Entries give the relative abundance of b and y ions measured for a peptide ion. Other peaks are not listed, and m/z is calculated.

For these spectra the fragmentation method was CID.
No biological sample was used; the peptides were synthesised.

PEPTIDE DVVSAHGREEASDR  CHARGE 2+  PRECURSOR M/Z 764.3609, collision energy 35
377.178	1	y3
448.215	13	y4
528.745	4	y9++
540.757	2	b10++
564.263	4	y10++
576.276	1	b11++
577.258	7	y5
607.779	2	y11++
609.299	3	b6
619.792	2	b12++
657.313	5	y12++
666.321	2	b7
677.305	8	b13++
706.847	100	y13++
822.422	3	b8
919.423	1	y8
951.464	8	b9
1080.507	15	b10
1151.544	2	b11
1238.576	5	b12
1353.603	40	b13

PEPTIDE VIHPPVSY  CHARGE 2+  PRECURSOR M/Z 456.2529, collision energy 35
182.081	49	y1
213.160	3	b2
269.113	70	y2
322.200	1	b6++
350.219	15	b3
365.716	8	b7++
447.271	33	b4
465.234	1	y4
544.324	2	b5
562.287	15	y5
643.393	100	b6
699.346	8	y6
730.425	73	b7

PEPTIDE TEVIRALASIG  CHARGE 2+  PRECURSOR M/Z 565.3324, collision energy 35
189.123	14	y2
231.098	12	b2
276.155	23	y3
330.166	7	b3
347.193	35	y4
427.758	7	b8++
443.250	7	b4
450.287	5	y9++
460.277	7	y5
471.274	44	b9++
527.816	81	b10++
531.314	9	y6
599.351	9	b5
670.388	7	b6
687.415	12	y7
783.472	100	b7
800.499	14	y8
854.509	74	b8
899.567	23	y9
941.541	58	b9

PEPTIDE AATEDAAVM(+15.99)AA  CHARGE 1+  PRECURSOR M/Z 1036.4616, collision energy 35
407.196	3	y4
478.233	3	y5
488.199	2	b5
549.270	4	y6
559.236	3	b6
630.273	17	b7
664.297	4	y7
729.341	53	b8
793.340	2	y8
876.377	51	b9
894.387	6	y9
947.414	100	b10

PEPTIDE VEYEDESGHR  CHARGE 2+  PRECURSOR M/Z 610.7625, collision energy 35
229.118	23	b2
293.141	4	y5++
312.178	3	y2
369.199	6	y3
392.182	5	b3
415.175	2	y7++
456.231	15	y4
496.707	100	y8++
521.224	15	b4
561.228	30	y9++
585.274	14	y5
636.251	3	b5
700.301	35	y6
765.294	2	b6
829.344	19	y7
992.407	62	y8
1046.406	1	b9
1121.449	3	y9

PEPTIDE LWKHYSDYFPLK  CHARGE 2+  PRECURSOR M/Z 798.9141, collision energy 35
300.171	10	b2
357.250	20	y3
428.266	4	b3
504.318	7	y4
547.259	24	b8++
565.325	2	b4
585.285	21	y9++
620.793	2	b9++
649.332	41	y10++
667.381	38	y5
669.319	6	b10++
725.861	12	b11++
728.388	12	b5
742.372	14	y11++
782.408	6	y6
815.420	2	b6
869.440	26	y7
930.447	26	b7
1032.504	52	y8
1093.510	7	b8
1169.563	100	y9
1240.579	27	b9
1297.658	10	y10
1450.715	4	b11

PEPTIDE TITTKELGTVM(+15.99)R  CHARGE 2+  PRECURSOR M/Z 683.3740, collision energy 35
215.139	6	b2
316.187	5	b3
322.154	3	y2
417.234	4	b4
421.223	4	y3
422.742	1	b8++
473.266	1	b9++
475.260	14	y8++
522.270	12	y4
522.800	2	b10++
525.784	17	y9++
545.329	10	b5
576.308	100	y10++
579.292	58	y5
596.318	2	b11++
632.850	12	y11++
674.372	88	b6
692.376	34	y6
787.456	22	b7
821.419	80	y7
844.477	6	b8
945.525	3	b9
949.514	23	y8
1044.594	2	b10
1050.561	19	y9
1151.609	17	y10
1191.629	3	b11

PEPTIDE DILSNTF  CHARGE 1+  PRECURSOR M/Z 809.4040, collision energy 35
267.134	2	y2
342.202	9	b3
381.177	4	y3
429.234	3	b4
468.209	14	y4
543.277	8	b5
581.293	28	y5
644.325	100	b6
694.377	1	y6